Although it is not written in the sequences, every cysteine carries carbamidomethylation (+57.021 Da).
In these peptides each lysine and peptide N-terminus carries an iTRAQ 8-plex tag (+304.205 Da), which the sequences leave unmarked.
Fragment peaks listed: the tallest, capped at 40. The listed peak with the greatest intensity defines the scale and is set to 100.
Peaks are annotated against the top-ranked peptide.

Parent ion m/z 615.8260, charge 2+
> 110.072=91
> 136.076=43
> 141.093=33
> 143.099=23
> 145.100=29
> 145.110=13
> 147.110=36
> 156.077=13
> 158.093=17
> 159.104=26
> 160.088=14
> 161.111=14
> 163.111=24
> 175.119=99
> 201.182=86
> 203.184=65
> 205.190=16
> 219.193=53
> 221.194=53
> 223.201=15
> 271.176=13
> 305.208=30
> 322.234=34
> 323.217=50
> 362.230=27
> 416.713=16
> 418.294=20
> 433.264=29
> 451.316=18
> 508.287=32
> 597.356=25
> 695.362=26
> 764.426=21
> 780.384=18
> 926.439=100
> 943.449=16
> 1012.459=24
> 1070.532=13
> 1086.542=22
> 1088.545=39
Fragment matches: 175.119: y1 +R | 508.287: y4 +GYL | 362.230: b1 +G | 780.384: b5 | 943.449: b6 +Y | 158.093: y1-17 | 271.176: y2-17 | 136.076: imm(Y)
Candidates:
1. GMTEGYLR [99%]
Mods: only the fixed ones
Intensity explained: 20%
Cleavages seen: 5 of 7
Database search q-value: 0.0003
From protein: Putative la protein-like (C7M84_008248, A0A3R7R0A4)
Neutral mass: 1229.637 Da
Order taken from the database: M2-E4

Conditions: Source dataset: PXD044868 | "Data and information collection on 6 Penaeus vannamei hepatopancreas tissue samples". Sample species: Penaeus vannamei. Protein digestion was performed with trypsin. Instrument | Q Exactive HF.